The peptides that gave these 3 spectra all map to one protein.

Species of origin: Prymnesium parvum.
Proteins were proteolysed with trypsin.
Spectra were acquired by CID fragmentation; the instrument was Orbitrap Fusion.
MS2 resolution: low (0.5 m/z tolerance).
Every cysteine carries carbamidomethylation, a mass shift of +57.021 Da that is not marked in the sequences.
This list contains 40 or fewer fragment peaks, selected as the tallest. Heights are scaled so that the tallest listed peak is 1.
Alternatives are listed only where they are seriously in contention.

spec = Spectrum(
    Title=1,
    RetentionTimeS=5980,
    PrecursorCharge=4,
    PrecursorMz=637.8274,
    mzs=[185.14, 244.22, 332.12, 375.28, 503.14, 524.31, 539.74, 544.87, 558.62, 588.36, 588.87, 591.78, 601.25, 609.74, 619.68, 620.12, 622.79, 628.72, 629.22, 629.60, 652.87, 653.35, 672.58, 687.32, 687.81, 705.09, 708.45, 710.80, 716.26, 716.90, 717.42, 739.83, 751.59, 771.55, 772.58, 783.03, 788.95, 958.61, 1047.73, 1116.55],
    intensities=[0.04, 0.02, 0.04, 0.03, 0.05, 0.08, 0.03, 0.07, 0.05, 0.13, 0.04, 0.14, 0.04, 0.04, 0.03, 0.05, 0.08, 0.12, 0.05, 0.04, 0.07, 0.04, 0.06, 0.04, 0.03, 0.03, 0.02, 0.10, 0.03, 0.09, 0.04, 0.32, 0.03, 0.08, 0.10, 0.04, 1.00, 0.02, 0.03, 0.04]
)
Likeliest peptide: ALFSDMGSHGLQEGAPLVHPLFPK - confident, 99%
Ions assigned:
185.14	b2
244.22	y2
332.12	b3
524.31	y9^2+
588.36	y11^2+
601.25	y5
622.79	b12^2+
628.72	y18^3+
652.87	y12^2+
687.32	b13^2+
710.80	y20^3+
716.90	y13^2+
739.83	y21^3+
751.59	b15^2+
788.95	y22^3+
1047.73	y9
1116.55	b11

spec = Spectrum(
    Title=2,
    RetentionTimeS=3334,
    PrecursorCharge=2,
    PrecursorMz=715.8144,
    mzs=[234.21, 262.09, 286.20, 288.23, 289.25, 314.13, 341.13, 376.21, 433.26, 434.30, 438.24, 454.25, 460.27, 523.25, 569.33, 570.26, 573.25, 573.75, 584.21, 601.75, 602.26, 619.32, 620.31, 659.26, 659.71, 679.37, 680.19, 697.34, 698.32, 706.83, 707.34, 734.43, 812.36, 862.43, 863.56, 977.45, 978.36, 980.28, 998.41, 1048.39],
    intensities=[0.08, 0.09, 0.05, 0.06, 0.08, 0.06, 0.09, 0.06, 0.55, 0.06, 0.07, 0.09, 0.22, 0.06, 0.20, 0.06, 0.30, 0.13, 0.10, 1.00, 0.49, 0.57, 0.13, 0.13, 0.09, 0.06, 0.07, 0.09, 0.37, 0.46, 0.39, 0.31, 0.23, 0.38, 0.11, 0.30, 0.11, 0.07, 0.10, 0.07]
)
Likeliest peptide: IDGPADQDWGNSR - confident, 99%
Ions assigned:
262.09	y2
286.20	b3
376.21	y3
433.26	y4
434.30	y4 M+1
454.25	b5
569.33	b6
570.26	b6 M+1
573.25	y10^2+
601.75	y11^2+
619.32	y5
620.31	y5 M+1
659.26	y12^2+
679.37	b7-18
680.19	b7-17
697.34	b7
706.83	precursor-18^2+
734.43	y6
812.36	b8
862.43	y7
863.56	y7 M+1
977.45	y8
978.36	y8 M+1
998.41	b9
1048.39	y9

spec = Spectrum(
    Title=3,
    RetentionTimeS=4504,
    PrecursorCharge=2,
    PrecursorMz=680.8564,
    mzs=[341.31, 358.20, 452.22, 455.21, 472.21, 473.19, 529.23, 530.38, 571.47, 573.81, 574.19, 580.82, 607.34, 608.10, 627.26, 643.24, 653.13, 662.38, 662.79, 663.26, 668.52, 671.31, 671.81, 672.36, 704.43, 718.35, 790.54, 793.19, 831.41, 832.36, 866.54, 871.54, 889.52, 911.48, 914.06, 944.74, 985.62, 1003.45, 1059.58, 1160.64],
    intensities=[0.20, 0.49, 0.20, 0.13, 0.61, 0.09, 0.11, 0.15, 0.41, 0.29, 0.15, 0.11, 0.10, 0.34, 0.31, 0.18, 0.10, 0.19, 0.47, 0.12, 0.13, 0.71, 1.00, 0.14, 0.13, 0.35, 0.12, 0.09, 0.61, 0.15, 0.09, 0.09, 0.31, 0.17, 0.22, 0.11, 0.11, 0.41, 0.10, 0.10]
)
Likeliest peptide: LSTDLLM[Oxidation]VNPNK - confident, 99%
Ions assigned:
358.20	y3
455.21	y4-17
472.21	y4
473.19	y4 M+1
530.38	b5 or y9^2+
571.47	y5
580.82	y10^2+
643.24	b6
671.81	precursor-18^2+
718.35	y6
790.54	b7
831.41	y7
832.36	y7 M+1
871.54	b8-18
889.52	b8
1003.45	b9
1059.58	y9
1160.64	y10

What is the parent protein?
Phytanoyl-CoA dioxygenase (AB1Y20_022965, A0AB34JEU7).

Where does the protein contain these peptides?
LSTDLLMVNPNK (162-173), IDGPADQDWGNSR (272-284), ALFSDMGSHGLQEGAPLVHPLFPK (305-328).

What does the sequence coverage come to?
Covered residues: 49/383 (13%).